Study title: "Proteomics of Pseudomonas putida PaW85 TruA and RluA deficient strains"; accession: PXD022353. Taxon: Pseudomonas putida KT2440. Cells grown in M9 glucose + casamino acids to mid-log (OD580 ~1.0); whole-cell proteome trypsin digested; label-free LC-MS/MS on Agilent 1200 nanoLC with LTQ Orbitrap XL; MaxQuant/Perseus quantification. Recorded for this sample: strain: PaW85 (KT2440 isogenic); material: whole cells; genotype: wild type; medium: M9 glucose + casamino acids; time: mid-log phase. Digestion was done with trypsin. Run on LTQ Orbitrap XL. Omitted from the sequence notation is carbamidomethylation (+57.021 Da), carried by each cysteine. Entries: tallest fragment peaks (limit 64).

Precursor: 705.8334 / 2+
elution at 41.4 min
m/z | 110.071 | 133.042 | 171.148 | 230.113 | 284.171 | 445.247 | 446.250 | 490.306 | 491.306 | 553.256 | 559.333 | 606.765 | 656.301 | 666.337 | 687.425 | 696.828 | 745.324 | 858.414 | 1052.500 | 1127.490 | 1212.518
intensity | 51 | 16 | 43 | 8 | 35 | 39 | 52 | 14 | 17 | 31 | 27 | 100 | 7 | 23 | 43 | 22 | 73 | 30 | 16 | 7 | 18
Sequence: VVCGHIGGMSEHK
Chance of being right: 99%
Not ruled out: n/a
Monoisotopic mass: 1409.6544 Da; Share of listed intensity explained: 70%; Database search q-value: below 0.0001; Protein: Glycosyl transferase (PP_1786, Q88LZ0); Location: 969-981; Protein's organism: Pseudomonas putida; Observed mass: 1409.652 Da; Order not fixed by the main ion series: G4-H5, G7-E11, H12-K13
What each peak is: 284.171 y2 +HK, 745.324 y7, 858.414 y8 +I, 1052.500 y10 +GH, 1212.518 y11 +C, 606.765 y11++, 656.301 y12++ +V, 553.256 b5, 666.337 b6 +I, 1127.490 b11, 171.148 a2, 696.828 precursor-H2O++, 110.071 immonium H, 133.042 immonium C(cam)